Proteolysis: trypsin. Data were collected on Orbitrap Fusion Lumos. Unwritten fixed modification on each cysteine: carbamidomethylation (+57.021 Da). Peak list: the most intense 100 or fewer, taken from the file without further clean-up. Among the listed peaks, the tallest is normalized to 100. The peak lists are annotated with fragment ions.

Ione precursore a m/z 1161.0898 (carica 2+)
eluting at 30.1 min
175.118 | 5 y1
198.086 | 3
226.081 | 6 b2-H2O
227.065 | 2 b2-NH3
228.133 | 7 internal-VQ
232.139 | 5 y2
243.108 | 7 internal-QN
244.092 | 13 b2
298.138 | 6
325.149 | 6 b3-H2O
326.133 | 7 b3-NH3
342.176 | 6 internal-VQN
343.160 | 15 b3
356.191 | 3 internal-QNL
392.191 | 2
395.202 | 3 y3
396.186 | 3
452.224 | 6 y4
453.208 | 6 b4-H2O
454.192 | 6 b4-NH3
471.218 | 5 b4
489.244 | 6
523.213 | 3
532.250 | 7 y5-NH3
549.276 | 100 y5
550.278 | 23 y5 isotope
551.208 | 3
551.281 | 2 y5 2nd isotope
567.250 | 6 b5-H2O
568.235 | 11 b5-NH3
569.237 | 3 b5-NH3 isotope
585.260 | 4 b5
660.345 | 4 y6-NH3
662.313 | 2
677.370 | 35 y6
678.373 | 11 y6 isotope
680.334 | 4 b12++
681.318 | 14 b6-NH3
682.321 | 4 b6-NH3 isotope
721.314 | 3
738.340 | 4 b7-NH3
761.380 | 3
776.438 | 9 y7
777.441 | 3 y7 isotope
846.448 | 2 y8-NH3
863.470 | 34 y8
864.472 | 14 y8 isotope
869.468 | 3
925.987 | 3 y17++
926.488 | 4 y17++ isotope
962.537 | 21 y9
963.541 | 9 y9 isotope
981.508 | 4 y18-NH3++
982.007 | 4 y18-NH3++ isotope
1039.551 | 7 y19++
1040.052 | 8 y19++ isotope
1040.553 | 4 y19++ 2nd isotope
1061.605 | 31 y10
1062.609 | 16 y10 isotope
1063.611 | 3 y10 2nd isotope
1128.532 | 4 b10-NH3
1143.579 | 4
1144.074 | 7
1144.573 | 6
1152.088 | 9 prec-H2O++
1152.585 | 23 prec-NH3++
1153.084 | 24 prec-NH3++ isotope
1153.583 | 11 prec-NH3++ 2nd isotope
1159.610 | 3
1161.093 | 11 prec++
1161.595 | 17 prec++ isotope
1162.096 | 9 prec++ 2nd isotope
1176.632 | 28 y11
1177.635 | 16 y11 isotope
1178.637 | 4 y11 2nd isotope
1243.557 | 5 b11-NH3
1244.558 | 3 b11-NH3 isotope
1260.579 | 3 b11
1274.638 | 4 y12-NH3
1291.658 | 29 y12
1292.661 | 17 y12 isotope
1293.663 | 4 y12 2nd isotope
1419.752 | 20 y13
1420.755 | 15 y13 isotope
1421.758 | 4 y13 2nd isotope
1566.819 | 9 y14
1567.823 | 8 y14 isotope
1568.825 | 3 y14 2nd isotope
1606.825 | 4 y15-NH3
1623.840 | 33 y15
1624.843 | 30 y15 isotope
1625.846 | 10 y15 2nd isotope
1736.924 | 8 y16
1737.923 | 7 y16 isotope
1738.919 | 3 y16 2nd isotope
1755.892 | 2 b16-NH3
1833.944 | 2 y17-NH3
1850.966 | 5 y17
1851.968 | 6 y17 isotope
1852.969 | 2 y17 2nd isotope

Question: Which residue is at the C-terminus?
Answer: Residue: arginine (R).

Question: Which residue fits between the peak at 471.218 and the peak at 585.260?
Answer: The distance between the peaks is 114.042, which fits the residue mass of asparagine (N), 114.043.

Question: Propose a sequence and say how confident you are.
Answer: QDVQNLGFKDDVVSVKPGYGR
ID confidence: 99%

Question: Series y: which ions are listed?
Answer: y1, y2, y3, y4, y5, y6, y7, y8, y9, y10, y11, y12, y13, y14, y15, y16, y17 and y19.

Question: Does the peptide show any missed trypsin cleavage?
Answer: Cleavage was missed after K9, for a total of 1.